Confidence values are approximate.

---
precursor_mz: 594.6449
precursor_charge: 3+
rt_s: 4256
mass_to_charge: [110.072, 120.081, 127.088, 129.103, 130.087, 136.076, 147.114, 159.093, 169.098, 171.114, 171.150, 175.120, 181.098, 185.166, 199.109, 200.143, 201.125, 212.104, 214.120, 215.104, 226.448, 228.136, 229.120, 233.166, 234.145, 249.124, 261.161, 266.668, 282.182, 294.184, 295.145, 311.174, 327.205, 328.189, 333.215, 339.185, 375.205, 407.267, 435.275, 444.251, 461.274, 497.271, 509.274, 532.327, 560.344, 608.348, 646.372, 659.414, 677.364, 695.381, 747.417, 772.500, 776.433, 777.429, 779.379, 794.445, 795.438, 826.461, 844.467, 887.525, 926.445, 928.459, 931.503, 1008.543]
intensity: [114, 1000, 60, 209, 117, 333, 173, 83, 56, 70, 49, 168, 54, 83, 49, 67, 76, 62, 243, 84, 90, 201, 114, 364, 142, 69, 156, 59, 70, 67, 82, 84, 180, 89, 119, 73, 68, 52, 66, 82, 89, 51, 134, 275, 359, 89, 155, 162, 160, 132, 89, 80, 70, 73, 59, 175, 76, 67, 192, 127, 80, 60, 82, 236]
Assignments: 175.120 -> y1; 435.275 -> y3; 532.327 -> y4; 266.668 -> y4(2+); 646.372 -> y5; 747.417 -> y6; 844.467 -> y7; 931.503 -> y8; 214.120 -> b2; 327.205 -> b3; 826.461 -> y7-H2O; 375.205 -> int(NLF); 120.081 -> imm. F
Sequence: VNLFFTESPTNPFLR (99%)
Modifications: none
Calculated mass: 1780.9148 Da
Bond coverage: 9 of 14
Observed mass: 1780.913 Da
Further peaks fit a co-eluting peptide: VPTPNVSVVDLVVQVSK, 3+, precursor 594.01. Ions: 147.114 -> y1; 234.145 -> y2; 333.215 -> y3; 461.274 -> y4; 509.274 -> b5; 560.344 -> y5; 608.348 -> b6; 659.414 -> y6; 695.381 -> b7; 772.500 -> y7; 794.445 -> b8; 887.525 -> y8; 1008.543 -> b10

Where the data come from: Proteolysis was carried out with trypsin. Acquired with HCD fragmentation.